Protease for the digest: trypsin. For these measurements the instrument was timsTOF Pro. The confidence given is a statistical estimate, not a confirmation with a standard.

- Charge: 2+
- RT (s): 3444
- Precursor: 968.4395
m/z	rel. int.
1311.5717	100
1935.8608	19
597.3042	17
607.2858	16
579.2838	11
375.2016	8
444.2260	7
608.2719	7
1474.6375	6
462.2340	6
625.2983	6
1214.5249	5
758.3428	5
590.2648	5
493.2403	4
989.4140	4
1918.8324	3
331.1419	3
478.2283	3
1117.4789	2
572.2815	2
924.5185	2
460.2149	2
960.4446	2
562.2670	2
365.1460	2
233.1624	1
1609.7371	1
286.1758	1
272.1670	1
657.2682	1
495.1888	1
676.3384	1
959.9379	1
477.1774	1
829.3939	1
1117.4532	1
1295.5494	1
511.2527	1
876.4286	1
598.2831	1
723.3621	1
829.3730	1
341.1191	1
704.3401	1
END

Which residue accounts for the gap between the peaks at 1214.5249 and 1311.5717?
Gap 97.0468: proline (P), residue mass 97.0528.

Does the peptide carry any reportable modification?
Yes. Modification entry: carbamidomethylation on C10.

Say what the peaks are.
272.1670  y2
572.2815  y5
758.3428  y7
829.3730  y8
989.4140  y9
1117.4789  y11
1214.5249  y12
1311.5717  y13
1474.6375  y14
375.2016  b3
462.2340  b4
625.2983  b5
876.4286  b8
444.2260  b4-H2O
607.2858  b5-H2O
608.2719  b5-NH3
704.3401  b6-H2O
233.1624  a2
597.3042  a5
959.9379  p-NH3²⁺
1935.8608  p
365.1460  NSY internal
960.4446  p-NH3²⁺ isotope

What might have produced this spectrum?
LFNSYPPGAC[+57.0215]AGEGENPR, very high, 99%